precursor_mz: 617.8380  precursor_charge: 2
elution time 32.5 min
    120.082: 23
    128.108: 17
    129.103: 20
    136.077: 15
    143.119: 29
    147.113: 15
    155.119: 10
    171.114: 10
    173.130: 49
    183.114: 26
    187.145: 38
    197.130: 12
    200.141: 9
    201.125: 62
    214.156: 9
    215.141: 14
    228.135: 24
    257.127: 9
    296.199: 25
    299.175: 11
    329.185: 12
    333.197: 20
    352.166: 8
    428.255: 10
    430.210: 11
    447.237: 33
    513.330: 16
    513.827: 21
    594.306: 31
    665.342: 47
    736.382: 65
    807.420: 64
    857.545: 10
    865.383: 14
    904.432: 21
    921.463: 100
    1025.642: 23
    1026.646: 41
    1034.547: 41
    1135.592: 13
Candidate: VTINAAAFNWK - near certain
Modified residues: none
Chemical formula: C58H87N15O15
Mass error: +8.8 ppm
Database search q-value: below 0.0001
Measured neutral mass: 1233.661 Da
Residues whose order the peaks leave open: none
Explained peaks: immonium F (120.08), y1-H2O+ (129.10), y1+ (147.11), a2+ (173.13), b2-H2O+ (183.11), internal TI-CO (187.15), internal TI-H2O (197.13), internal IN-CO (200.14), b2+ (201.13), internal TI (215.14), internal IN (228.14), internal NAA (257.13), b3-H2O+ (296.20), internal INA (299.18), internal TIN (329.19), y2+ (333.20), b4+ (428.26), y3-NH3+ (430.21), y3+ (447.24), y4+ (594.31), y5+ (665.34), y6+ (736.38), y7+ (807.42), y8-NH3+ (904.43), y8+ (921.46), y9+ (1034.55), y10+ (1135.59)

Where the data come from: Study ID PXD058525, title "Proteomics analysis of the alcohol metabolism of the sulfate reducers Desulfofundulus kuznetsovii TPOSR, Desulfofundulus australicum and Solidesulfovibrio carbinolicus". Recorded for this sample: material: cells; genotype: wild type; treatment: electron donor: methanol; dose: 20 mM; medium: sulfate basal medium with cobalt and vitamin B12; time: mid-exponential phase. Peptides were generated by digestion with trypsin. Mass spectrometer Orbitrap Exploris 480, fragmentation HCD.